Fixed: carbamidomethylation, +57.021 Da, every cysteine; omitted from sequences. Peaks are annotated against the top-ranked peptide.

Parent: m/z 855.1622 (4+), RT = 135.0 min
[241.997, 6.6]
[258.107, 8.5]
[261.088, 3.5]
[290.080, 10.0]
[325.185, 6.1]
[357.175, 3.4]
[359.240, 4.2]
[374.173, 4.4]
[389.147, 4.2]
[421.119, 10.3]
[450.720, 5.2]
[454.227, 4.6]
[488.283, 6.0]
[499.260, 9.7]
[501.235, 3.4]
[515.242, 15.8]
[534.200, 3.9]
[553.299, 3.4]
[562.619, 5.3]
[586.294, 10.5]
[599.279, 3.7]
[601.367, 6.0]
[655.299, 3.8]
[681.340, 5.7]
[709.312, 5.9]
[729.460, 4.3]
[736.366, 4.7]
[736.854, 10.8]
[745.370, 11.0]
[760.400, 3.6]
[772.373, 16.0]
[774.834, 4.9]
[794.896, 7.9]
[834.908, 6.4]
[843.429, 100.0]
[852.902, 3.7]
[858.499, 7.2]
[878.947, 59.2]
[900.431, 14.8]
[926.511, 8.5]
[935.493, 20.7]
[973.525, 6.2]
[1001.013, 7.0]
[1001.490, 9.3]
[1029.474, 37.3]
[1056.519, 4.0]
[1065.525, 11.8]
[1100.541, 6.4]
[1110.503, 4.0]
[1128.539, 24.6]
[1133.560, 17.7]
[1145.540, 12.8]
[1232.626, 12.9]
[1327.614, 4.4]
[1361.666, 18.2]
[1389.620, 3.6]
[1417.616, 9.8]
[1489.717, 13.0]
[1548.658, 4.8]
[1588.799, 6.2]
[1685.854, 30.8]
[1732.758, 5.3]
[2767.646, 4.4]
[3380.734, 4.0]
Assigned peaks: [(258.107, "int QE"), (261.088, "int EM"), (290.080, "int CE"), (325.185, "y8+++"), (357.175, "int QEV"), (359.240, "y3"), (374.173, "int EML"), (389.147, "int DSW"), (421.119, "int CEM"), (450.720, "b8++"), (454.227, "int PVQE"), (488.283, "y4"), (499.260, "b5"), (515.242, "b9++"), (553.299, "int PVQEV"), (562.619, "y14+++"), (586.294, "b6"), (601.367, "y5"), (681.340, "y11++"), (709.312, "b12++"), (729.460, "y6"), (736.366, "y12-H2O++"), (736.854, "y12-NH3++"), (745.370, "y12++"), (772.373, "b7"), (774.834, "b13++"), (794.896, "y13++"), (834.908, "y14-NH3++"), (843.429, "y14++"), (858.499, "y7"), (878.947, "y15++"), (900.431, "b8"), (935.493, "y16++"), (973.525, "y8"), (1001.013, "y17++"), (1029.474, "b9"), (1056.519, "y18-H2O++"), (1065.525, "y18++"), (1100.541, "a10"), (1128.539, "b10"), (1133.560, "y9"), (1145.540, "y19++"), (1232.626, "y10"), (1361.666, "y11"), (1389.620, "a12"), (1417.616, "b12"), (1489.717, "y12"), (1548.658, "b13"), (1588.799, "y13"), (1685.854, "y14"), (1732.758, "b15")]
Ranking:
1. ARGVDSWQEVCEMLAPVQEVCDEKIEALR	99%
Molecular formula: C144H233N41O49S3 | Precursor error: +1.0 ppm | Backbone bonds with an ion: 22 of 28 | Neutral mass: 3416.620 Da

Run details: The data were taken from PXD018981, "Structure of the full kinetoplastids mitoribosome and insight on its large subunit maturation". The study's record names Leishmania tarentolae and Trypanosoma cruzi cruzi. Enzyme: trypsin. Analysis was carried out on Q Exactive.